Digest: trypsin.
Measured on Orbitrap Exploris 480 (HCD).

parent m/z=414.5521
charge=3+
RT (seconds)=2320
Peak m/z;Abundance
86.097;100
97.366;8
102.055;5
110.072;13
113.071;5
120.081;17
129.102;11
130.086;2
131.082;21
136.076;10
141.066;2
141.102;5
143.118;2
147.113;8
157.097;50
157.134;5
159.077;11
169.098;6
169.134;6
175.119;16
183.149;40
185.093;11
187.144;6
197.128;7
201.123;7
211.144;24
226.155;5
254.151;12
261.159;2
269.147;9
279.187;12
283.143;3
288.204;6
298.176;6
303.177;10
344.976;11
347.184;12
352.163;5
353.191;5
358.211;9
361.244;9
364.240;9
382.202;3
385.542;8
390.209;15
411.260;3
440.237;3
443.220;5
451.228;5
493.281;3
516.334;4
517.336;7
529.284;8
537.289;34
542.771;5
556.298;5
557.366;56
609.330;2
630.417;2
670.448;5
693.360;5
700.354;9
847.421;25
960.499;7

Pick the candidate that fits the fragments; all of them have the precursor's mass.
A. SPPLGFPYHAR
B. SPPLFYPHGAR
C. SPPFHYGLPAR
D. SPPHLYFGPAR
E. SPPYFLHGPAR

Best fit: B
Matched b and y ions per candidate: 5 for A, 10 for B, 4 for C, 4 for D and 6 for E.

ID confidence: 99%
Annotation: imm. L/I at 86.097, imm. H at 110.072, imm. F at 120.081, imm. Y at 136.076, a2 at 157.097, y1 at 175.119, int. PL-28 at 183.149, b2 at 185.093, int. PL at 211.144, a3 at 254.151, int. LF at 261.159, y5(2+) at 269.147, y3 at 303.177, y9(3+) at 353.191, int. PLF at 358.211, y10(3+) at 385.542, y4 at 440.237, y9(2+) at 529.284, y5 at 537.289, y6 at 700.354, y7 at 847.421, y8 at 960.499